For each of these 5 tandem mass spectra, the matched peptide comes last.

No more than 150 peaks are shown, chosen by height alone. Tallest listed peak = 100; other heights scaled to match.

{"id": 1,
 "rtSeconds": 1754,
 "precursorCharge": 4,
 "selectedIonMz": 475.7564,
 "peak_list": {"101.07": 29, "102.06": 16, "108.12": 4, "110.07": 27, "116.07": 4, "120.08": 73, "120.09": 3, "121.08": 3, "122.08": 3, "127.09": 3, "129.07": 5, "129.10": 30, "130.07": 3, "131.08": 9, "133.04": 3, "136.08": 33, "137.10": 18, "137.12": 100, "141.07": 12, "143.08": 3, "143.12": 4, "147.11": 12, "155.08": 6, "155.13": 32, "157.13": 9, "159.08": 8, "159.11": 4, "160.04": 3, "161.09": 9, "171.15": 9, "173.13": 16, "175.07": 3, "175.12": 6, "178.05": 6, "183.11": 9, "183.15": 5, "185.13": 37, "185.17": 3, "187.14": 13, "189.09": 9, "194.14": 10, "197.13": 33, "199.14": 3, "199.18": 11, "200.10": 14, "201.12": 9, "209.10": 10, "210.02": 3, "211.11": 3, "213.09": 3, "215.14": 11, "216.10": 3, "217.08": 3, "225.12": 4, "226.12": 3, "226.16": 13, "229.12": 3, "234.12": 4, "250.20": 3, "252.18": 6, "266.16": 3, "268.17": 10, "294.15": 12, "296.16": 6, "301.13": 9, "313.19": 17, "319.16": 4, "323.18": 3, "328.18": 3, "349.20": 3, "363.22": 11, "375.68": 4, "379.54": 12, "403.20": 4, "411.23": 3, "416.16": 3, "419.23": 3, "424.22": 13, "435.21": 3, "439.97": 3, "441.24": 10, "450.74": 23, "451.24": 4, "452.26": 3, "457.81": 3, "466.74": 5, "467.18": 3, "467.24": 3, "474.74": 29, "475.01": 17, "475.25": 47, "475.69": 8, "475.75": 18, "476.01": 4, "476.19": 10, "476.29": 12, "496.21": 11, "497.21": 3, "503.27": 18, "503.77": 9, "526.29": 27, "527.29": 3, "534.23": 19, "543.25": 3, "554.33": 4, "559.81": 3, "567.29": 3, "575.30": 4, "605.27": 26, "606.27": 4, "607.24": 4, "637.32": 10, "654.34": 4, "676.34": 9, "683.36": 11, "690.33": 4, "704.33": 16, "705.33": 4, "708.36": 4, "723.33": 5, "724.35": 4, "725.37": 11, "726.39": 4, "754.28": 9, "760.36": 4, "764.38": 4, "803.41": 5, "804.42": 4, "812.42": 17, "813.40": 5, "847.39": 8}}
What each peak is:
y1 185.13
y2 313.19
y3 441.24
y4 554.33
y5 683.36
y6 812.42
y8(2+) 503.27
y9(2+) 559.81
b2 250.20
b4 452.26
b5 567.29
y2-NH3 296.16
y3-NH3 424.22
b7-H2O 764.38
precursor(4+) 475.75
imm(Q) 101.07
imm(E) 102.06
precursor(4+)+i 476.01
y8(2+)+i 503.77
Putative peptide: K(+8.01)LSDDNTIGK(+8.01)EEIQQR(+10.01), high, 90%
Mods: a heavy SILAC label on K1, a heavy SILAC label on K10 and a heavy SILAC label on R16 | Precursor error: +3.0 ppm | Backbone bonds with an ion: 11 of 15 | Measured neutral mass: 1898.996 Da

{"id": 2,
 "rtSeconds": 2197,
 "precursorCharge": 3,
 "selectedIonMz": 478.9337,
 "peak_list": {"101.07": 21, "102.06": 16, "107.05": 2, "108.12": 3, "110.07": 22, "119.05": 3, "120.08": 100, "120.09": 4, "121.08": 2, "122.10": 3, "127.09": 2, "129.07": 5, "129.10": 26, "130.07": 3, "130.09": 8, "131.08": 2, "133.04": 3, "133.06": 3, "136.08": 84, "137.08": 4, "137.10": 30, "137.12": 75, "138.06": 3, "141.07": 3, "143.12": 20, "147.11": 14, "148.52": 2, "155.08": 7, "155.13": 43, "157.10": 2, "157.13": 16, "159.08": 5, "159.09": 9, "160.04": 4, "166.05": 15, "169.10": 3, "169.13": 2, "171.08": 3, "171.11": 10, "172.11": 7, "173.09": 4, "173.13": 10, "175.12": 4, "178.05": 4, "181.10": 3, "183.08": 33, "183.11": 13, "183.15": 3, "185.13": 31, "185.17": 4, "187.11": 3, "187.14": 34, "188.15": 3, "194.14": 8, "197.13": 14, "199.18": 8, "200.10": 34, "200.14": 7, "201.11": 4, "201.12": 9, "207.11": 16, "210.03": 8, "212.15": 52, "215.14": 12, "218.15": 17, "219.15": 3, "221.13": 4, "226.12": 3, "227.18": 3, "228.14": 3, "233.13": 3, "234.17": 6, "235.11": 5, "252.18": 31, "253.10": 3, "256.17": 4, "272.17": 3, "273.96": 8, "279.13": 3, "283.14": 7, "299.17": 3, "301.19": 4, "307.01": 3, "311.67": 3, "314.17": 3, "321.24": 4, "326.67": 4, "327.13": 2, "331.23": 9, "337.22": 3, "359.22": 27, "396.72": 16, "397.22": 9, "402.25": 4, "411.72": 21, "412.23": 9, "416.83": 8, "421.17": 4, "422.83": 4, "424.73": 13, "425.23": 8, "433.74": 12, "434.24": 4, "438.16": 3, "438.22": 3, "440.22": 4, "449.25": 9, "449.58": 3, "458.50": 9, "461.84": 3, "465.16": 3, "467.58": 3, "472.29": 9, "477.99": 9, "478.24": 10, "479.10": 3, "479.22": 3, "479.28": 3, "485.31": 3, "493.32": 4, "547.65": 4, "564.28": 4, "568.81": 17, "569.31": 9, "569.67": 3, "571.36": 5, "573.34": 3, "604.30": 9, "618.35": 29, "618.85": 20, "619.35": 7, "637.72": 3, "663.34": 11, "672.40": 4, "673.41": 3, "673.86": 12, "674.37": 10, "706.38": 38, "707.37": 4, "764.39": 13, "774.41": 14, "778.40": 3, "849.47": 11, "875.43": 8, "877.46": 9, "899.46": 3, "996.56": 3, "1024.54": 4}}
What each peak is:
y1 155.13
y2 212.15
y3 359.22
y5 573.34
y11(2+) 568.81
y12(2+) 618.35
b2 200.10
b3 299.17
y1-H2O 137.12
y2-H2O 194.14
y13-NH3(2+) 673.86
b2-NH3 183.08
a2 172.11
internal-PGGD 327.13
imm(Q) 101.07
imm(F) 120.08
imm(F)+i 121.08
b2+i 201.11
y12(2+)+i 618.85
y12(2+)+2i 619.35
y13-NH3(2+)+i 674.37
Putative peptide: AQVAR(+10.01)PGGDTIFGK(+8.01), very high, 99%
Mods: a heavy SILAC label on R5 and a heavy SILAC label on K14 | Precursor error: +3.3 ppm | Backbone bonds with an ion: 6 of 13 | Measured neutral mass: 1433.779 Da

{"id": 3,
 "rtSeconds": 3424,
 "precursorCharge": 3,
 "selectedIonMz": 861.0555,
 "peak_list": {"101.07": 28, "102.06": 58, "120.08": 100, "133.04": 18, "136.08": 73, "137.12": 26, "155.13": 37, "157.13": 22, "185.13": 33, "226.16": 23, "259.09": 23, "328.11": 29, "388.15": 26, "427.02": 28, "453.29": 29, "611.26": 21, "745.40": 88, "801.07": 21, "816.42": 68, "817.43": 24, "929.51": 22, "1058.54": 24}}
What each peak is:
y1 155.13
y2 226.16
y4 453.29
y6 745.40
y7 816.42
y8 929.51
b2 259.09
y1-H2O 137.12
b3-H2O 388.15
a1 102.06
internal-LA-CO 157.13
internal-LA 185.13
internal-PDD 328.11
imm(Q) 101.07
imm(F) 120.08
imm(C(cam)) 133.04
imm(Y) 136.08
y7+i 817.43
Putative peptide: EEFASTC(+57.02)PDDEEIELAYEQVAK(+8.01), high, 90%
Mods: carbamidomethylation on C7 and a heavy SILAC label on K22 | Precursor error: +5.5 ppm | Backbone bonds with an ion: 7 of 21 | Measured neutral mass: 2580.145 Da

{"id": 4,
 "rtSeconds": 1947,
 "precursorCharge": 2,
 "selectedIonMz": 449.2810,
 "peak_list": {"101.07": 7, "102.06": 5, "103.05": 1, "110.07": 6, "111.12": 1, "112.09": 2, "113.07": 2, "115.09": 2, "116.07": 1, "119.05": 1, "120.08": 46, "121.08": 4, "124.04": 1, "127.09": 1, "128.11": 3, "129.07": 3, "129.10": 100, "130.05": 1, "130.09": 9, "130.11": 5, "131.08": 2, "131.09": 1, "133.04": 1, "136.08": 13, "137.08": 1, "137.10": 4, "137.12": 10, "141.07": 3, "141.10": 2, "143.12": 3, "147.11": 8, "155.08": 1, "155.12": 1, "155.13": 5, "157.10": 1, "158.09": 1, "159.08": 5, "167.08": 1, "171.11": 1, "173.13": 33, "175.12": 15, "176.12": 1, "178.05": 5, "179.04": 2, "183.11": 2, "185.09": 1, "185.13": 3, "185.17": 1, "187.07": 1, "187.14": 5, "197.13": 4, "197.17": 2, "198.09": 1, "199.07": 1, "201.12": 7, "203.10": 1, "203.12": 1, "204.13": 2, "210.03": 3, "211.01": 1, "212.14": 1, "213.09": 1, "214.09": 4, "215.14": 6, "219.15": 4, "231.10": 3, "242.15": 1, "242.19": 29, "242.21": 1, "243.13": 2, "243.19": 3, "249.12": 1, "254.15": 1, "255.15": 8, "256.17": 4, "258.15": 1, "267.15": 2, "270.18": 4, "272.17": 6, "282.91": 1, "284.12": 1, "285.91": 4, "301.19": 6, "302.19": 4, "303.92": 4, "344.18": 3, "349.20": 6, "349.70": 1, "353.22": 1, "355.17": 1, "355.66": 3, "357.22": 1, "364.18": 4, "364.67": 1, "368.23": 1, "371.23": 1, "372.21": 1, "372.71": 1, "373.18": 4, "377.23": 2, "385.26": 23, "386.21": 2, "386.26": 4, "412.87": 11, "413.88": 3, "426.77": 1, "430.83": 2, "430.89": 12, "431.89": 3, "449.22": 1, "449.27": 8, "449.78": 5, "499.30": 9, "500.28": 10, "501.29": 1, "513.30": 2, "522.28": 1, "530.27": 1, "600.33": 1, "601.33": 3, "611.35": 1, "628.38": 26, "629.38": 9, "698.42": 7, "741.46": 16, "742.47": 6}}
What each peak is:
y1 175.12
y2 272.17
y3 385.26
y4 500.28
y5 628.38
y6 741.46
y6(2+) 371.23
b1 157.10
b2 270.18
b4 513.30
y1-NH3 158.09
y2-NH3 255.15
y3-NH3 368.23
y5-NH3 611.35
b6-H2O(2+) 353.22
a1 129.10
a2 242.19
internal-LKD 357.22
imm(R-NH3) 112.09
a1+i 130.11
y1+i 176.12
a2+i 243.19
y3+i 386.26
y4+i 501.29
y5+i 629.38
y6+i 742.47
Putative peptide: (+57.02)-VLKDLPR, high, 90%
Mods: carbamidomethylation on the N-terminus | Precursor error: +3.4 ppm | Backbone bonds with an ion: 6 of 6 | Measured neutral mass: 896.547 Da

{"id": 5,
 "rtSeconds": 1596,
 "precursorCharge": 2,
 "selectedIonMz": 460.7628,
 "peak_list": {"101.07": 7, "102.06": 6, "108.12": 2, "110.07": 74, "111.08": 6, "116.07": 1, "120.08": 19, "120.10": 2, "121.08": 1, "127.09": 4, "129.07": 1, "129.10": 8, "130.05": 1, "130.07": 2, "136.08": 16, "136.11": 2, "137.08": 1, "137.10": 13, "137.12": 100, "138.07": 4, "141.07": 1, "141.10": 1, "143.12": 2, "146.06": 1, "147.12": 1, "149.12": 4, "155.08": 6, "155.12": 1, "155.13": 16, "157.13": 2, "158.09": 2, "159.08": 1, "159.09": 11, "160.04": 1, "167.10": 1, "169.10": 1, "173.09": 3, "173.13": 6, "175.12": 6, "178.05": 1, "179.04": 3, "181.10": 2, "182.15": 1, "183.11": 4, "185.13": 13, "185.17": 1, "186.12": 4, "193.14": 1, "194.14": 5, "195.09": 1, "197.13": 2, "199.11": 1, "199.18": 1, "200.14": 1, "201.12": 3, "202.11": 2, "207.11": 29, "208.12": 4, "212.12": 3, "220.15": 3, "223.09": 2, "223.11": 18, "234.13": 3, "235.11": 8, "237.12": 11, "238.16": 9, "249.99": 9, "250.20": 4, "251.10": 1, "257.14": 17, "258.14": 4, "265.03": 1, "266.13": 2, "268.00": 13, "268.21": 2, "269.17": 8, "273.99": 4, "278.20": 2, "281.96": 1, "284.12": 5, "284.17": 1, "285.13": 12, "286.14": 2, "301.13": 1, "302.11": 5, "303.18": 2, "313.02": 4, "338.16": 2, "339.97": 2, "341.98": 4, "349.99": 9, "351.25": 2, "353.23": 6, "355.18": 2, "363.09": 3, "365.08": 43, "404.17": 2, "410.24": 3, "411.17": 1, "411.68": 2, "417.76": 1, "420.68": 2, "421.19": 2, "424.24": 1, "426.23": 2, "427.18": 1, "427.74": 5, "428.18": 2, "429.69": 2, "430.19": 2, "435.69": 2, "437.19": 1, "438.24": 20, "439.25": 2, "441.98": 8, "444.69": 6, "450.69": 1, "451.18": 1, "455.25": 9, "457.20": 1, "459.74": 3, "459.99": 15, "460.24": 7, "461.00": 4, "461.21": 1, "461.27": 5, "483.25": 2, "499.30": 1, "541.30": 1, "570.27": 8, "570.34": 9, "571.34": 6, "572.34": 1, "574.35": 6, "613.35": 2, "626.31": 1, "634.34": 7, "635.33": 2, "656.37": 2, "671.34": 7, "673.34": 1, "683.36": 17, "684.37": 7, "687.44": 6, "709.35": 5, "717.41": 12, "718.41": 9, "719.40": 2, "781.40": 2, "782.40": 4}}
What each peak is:
y1 155.13
y2 269.17
y3 455.25
y4 570.27
y5 683.36
y6(2+) 410.24
b2 238.16
b3 351.25
y1-H2O 137.12
b2-H2O 220.15
b5-H2O 634.34
imm(W) 159.09
b5-H2O+i 635.33
y5+i 684.37
Putative peptide: TK(+8.01)IDWNK(+8.01), high, 90%
Mods: a heavy SILAC label on K2 and a heavy SILAC label on K7 | Precursor error: +1.3 ppm | Backbone bonds with an ion: 6 of 6 | Measured neutral mass: 919.511 Da

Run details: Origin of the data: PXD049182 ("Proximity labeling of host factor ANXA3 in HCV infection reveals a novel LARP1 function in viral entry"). The protease used was trypsin. Setup: Q Exactive, HCD.